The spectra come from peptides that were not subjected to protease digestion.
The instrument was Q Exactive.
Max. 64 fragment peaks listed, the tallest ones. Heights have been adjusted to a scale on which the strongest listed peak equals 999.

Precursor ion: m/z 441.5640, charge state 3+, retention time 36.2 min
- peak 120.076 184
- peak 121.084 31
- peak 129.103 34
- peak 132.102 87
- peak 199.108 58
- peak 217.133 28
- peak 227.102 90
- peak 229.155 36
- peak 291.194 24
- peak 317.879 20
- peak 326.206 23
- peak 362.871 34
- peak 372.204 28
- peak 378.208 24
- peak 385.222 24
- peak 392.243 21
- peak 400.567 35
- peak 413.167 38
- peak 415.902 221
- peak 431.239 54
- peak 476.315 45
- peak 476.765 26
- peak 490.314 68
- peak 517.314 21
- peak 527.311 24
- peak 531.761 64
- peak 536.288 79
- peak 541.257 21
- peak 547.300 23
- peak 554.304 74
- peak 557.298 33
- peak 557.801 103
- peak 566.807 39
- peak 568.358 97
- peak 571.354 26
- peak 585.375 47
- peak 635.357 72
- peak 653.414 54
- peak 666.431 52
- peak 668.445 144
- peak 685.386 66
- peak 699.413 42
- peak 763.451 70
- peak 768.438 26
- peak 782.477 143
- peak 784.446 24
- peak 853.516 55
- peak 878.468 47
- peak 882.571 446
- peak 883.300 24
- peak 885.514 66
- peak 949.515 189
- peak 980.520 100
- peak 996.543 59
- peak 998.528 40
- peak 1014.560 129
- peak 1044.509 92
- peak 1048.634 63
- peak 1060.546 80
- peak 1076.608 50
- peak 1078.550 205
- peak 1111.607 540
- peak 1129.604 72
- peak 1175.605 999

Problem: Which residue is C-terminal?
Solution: Leucine or isoleucine, L/I.

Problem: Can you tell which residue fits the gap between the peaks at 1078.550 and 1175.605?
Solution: Subtraction gives 97.055, which matches the residue mass of proline (P) (97.053).

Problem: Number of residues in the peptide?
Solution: Its length is 11 residues.

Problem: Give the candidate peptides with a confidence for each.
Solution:
1. FPEADKVRTM[+15.9949]L - firm

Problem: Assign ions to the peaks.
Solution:
- 132.102: y(1)
- 536.288: y(4)
- 635.357: y(5)
- 763.451: y(6)
- 878.468: y(7)
- 949.515: y(8)
- 1078.550: y(9)
- 1175.605: y(10)
- 571.354: y(5)-64
- 885.514: y(8)-64
- 1014.560: y(9)-64
- 1060.546: y(9)-18
- 1111.607: y(10)-64
- 217.133: a(2)
- 413.167: int PEAD

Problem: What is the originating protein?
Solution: Eukaryotic translation initiation factor 3 subunit C-like protein (EIF3CL, B5ME19), residues 770 to 780; number of other genes with the same peptide: 1.